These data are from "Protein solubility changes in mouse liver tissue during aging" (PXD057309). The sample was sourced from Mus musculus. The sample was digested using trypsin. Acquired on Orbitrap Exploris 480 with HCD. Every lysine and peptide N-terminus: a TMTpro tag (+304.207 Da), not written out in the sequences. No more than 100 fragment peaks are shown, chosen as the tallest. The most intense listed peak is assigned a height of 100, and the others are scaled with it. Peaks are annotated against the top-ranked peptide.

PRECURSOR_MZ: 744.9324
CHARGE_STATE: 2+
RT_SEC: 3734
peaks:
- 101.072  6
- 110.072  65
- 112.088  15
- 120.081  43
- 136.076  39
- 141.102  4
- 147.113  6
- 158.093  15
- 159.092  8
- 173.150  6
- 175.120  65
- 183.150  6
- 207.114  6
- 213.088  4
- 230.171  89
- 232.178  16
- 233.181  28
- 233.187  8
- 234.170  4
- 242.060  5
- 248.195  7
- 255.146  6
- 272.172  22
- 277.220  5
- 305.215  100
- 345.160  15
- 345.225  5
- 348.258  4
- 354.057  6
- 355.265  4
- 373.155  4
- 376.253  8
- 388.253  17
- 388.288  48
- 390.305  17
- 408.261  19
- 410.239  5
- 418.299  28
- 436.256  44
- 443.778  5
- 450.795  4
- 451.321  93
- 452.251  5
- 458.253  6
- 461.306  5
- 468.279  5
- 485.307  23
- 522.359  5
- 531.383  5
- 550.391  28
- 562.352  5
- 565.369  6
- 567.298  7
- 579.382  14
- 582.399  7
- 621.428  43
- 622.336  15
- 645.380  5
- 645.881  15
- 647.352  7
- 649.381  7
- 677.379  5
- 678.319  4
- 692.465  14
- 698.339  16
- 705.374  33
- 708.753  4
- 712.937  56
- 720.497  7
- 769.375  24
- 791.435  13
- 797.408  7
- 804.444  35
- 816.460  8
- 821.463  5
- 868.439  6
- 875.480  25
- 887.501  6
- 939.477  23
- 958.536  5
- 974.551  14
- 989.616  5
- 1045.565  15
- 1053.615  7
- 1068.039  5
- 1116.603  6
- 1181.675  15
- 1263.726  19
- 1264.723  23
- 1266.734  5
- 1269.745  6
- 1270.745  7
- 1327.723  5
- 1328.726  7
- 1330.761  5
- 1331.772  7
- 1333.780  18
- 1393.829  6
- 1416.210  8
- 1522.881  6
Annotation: 451.32 y1, 550.39 y2, 621.43 y3, 720.50 y4, 1053.62 y6, 436.26 b1, 622.34 b2, 769.38 b3, 868.44 b4, 939.48 b5, 989.62 y6-CH4SO, 705.37 b3-CH4SO, 804.44 b4-CH4SO, 875.48 b5-CH4SO, 974.55 b6-CH4SO, 408.26 a1, 712.94 precursor-CH4SO 2+, 159.09 W immonium, 305.22 tag ion
Candidate: MWM(ox)VAVK
Assignment confidence: 0.99
Mods: oxidation on M3 | Calculated mass: 1487.8490 Da | Share of listed intensity explained: 36% | From protein: Acyl-CoA-binding domain-containing protein 5 (Acbd5, Q5XG73) | Order taken from the database: none